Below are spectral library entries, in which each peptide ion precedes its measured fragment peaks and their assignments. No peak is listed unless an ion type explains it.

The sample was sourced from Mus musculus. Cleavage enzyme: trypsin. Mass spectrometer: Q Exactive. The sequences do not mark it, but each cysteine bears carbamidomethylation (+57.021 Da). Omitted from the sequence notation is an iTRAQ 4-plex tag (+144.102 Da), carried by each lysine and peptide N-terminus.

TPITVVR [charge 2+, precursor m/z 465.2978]
145.1080 ... 19 = intact tag
158.0930 ... 6 = y1-NH3
173.1290 ... 2 = TV-CO internal
175.1190 ... 37 = y1
183.1490 ... 11 = PI-CO internal
201.1240 ... 4 = TV internal
211.1440 ... 7 = PI internal
218.1620 ... 51 = a1
246.1570 ... 20 = b1
257.1610 ... 10 = y2-NH3
274.1870 ... 3 = y2
294.1810 ... 8 = PIT-H2O internal
300.1920 ... 2 = TVV internal
312.1930 ... 13 = PIT internal
356.2290 ... 2 = y3-NH3
373.2560 ... 3 = y3
411.2600 ... 8 = PITV internal
456.2940 ... 5 = b3
457.2750 ... 3 = y4-NH3
474.3040 ... 15 = y4
510.3290 ... 3 = PITVV internal
539.3310 ... 6 = b4-H2O
557.3430 ... 3 = b4
587.3880 ... 8 = y5
638.3990 ... 3 = b5-H2O
666.4300 ... 3 = y6-H2O
667.4160 ... 6 = y6-NH3
684.4410 ... 100 = y6
Chance of being right: 99%

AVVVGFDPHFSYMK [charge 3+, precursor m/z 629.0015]
110.0710 ... 69 = H immonium
120.0810 ... 59 = F immonium
136.0760 ... 58 = Y immonium
145.1090 ... 40 = intact tag
188.1510 ... 11 = a1
207.1240 ... 24 = PH-CO internal
216.1460 ... 31 = b1
235.1190 ... 87 = PH internal
257.1390 ... 11 = HF-CO internal
285.1340 ... 15 = HF internal
287.2200 ... 12 = a2
291.2140 ... 75 = y1
315.2150 ... 74 = b2
386.2880 ... 21 = a3
414.2830 ... 88 = b3
422.2550 ... 37 = y2
478.7420 ... 33 = y6²⁺
513.3520 ... 26 = b4
518.2660 ... 8 = y7-H2O²⁺
527.2680 ... 20 = y7²⁺
570.3740 ... 21 = b5
585.3190 ... 26 = y3
672.3510 ... 79 = y4
717.4420 ... 8 = b6
801.4070 ... 11 = y5-H2O
819.4200 ... 100 = y5
832.4730 ... 31 = b7
956.4770 ... 11 = y6
1053.5360 ... 10 = y7
Chance of being right: 99%

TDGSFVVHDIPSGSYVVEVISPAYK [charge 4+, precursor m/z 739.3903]
110.0710 ... 25 = H immonium
120.0810 ... 48 = F immonium
136.0760 ... 88 = Y immonium
145.1090 ... 36 = intact tag
169.0970 ... 10 = PA internal
201.1230 ... 20 = IS internal
229.1180 ... 22 = DI internal
291.2140 ... 99 = y1
311.6870 ... 16 = y4²⁺
454.2780 ... 54 = y2
525.3150 ... 28 = y3
551.7670 ... 53 = b9²⁺
575.3320 ... 22 = y9²⁺
591.2790 ... 12 = PSGSYV internal
608.3100 ... 45 = b10²⁺
622.3690 ... 100 = y4
652.3070 ... 11 = b5
709.4010 ... 71 = y5
728.8640 ... 12 = b13²⁺
751.3670 ... 20 = b6
763.3740 ... 79 = b14-H2O²⁺
772.3800 ... 41 = b14²⁺
822.4880 ... 23 = y6
844.9050 ... 58 = b15-H2O²⁺
850.4390 ... 32 = b7
853.9110 ... 45 = b15²⁺
903.4460 ... 24 = b16²⁺
1102.5260 ... 30 = b9
1215.6110 ... 40 = b10
1332.6630 ... 12 = b24²⁺
Chance of being right: 99%

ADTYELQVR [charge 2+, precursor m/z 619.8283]
136.0760 ... 14 = Y immonium
145.1090 ... 73 = intact tag
158.0920 ... 19 = y1-NH3
175.1190 ... 100 = y1
188.1500 ... 13 = a1
216.1450 ... 9 = b1
257.1610 ... 8 = y2-NH3
331.1740 ... 28 = b2
402.2460 ... 7 = y3
414.2110 ... 10 = b3-H2O
432.2210 ... 12 = b3
515.3300 ... 27 = y4
595.2840 ... 9 = b4
644.3730 ... 13 = y5
724.3270 ... 37 = b5
807.4370 ... 19 = y6
837.4110 ... 12 = b6
908.4840 ... 52 = y7
1023.5110 ... 41 = y8
Chance of being right: 99%

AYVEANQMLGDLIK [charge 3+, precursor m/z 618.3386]
101.0710 ... 7 = Q immonium
102.0550 ... 26 = E immonium
104.0530 ... 13 = M immonium
136.0760 ... 67 = Y immonium
145.1090 ... 13 = intact tag
186.0870 ... 11 = AN internal
201.1230 ... 6 = VE-CO internal
216.1460 ... 6 = b1
229.1180 ... 8 = VE internal
243.1080 ... 6 = NQ internal
286.1390 ... 15 = LGD internal
291.2150 ... 100 = y1
379.2100 ... 22 = b2
404.2990 ... 39 = y2
450.2830 ... 7 = a3
478.2780 ... 35 = b3
517.3820 ... 24 = y3
607.3210 ... 59 = b4
632.4100 ... 10 = y4
660.3460 ... 7 = b5-H2O
671.4190 ... 5 = y5-H2O
678.3580 ... 35 = b5
689.4310 ... 50 = y5
792.4030 ... 18 = b6
802.5170 ... 22 = y6
903.4330 ... 9 = b7-NH3
920.4580 ... 30 = b7
933.5530 ... 8 = y7
1034.4780 ... 5 = b8-NH3
Chance of being right: 99%